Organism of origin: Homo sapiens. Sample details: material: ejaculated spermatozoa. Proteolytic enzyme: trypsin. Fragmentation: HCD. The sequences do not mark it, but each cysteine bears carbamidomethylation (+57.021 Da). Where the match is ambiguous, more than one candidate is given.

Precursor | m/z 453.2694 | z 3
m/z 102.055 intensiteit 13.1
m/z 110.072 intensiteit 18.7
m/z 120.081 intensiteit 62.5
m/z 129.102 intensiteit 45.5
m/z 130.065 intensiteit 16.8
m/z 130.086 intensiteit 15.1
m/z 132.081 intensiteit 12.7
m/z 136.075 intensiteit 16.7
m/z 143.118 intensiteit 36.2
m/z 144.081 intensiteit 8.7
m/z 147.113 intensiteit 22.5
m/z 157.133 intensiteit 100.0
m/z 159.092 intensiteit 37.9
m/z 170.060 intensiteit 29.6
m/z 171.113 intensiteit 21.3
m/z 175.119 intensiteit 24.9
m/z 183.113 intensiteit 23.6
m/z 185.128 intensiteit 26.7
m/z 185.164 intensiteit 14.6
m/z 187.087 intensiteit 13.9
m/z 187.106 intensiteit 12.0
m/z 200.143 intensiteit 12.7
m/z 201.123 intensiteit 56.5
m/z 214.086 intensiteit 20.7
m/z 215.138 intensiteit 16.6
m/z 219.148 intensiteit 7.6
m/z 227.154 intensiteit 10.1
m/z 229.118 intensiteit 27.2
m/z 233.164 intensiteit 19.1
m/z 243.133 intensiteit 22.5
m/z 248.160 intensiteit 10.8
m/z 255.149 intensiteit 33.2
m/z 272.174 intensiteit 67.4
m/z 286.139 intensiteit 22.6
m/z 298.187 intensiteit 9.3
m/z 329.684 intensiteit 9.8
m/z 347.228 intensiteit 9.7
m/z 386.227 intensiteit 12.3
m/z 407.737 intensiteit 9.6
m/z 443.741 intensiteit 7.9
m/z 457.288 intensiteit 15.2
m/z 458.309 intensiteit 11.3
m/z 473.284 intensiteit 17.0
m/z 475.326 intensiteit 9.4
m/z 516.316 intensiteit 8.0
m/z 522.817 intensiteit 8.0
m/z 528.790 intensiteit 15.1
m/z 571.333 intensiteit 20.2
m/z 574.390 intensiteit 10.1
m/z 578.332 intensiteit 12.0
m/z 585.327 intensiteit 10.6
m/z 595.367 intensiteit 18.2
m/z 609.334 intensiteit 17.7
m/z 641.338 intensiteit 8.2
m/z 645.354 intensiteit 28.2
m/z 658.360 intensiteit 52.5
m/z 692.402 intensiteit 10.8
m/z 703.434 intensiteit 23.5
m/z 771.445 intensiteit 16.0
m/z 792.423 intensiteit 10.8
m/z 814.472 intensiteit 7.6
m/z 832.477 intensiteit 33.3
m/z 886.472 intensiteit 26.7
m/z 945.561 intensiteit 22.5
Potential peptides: {"ALEVLEEVKVTK": "99%"}
PTMs: none
Molecular formula: C61H108N14O20
Precursor error: -0.0 ppm
Matched intensity: 29%
Order taken from the database: A1-L2
Peak assignments: a2 157.133 | y1-H2O 129.102 | y7 832.477 | b2 185.128 | y6 703.434 | y1 147.113 | y8 945.561 | y8++ 473.284 | y1-NH3 130.086 | Imm-E 102.055 | y10-H2O++ 578.332 | y2 248.160 | y5 574.390 | y3 347.228 | y7-H2O++ 407.737 | y4 475.326 | y9++ 522.817 | y7-H2O 814.472
Further peaks fit a co-eluting peptide: WIGLDLSNGKPR, charge 3, m/z 452.59; its peaks: y1 175.119 | y4 457.288 | y5 571.333 | y6 658.360 | y7 771.445 | y8 886.472